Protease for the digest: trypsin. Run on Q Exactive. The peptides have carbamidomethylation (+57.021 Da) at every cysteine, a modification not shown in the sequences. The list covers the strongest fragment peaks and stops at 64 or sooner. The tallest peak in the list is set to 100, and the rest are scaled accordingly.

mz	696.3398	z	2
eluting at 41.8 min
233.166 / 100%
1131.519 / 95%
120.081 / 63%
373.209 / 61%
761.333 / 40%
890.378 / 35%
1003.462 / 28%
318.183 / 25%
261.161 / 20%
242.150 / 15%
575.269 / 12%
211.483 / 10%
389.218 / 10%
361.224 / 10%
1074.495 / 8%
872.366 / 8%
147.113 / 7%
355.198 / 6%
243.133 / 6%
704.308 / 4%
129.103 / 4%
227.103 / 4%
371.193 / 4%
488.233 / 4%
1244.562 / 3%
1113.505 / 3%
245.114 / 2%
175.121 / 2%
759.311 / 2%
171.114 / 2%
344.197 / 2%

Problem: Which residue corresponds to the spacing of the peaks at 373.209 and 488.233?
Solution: The spacing of 115.024 matches aspartate (D), whose residue mass is 115.027.

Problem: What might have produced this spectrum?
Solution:
- FIGALEGESDPEK | confident

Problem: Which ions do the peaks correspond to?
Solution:
y1	147.113
y3	373.209
y4	488.233
y5	575.269
y6	704.308
y7	761.333
y8	890.378
y9	1003.462
y10	1074.495
y11	1131.519
b2	261.161
b3	318.183
b4	389.218
y1-H2O	129.103
y3-H2O	355.198
y8-H2O	872.366
y11-H2O	1113.505
a2	233.166
a4	361.224
internal IG	171.114
internal PE	227.103
internal IGA	242.150
internal LE	243.133
internal GALE	371.193
F immonium	120.081

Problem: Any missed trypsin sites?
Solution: None present.

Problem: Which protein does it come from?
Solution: GMP synthase [glutamine-hydrolyzing] (guaA, Q577H0), residues 289 to 301.

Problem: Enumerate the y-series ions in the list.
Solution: y1, y3, y4, y5, y6, y7, y8, y9, y10 and y11.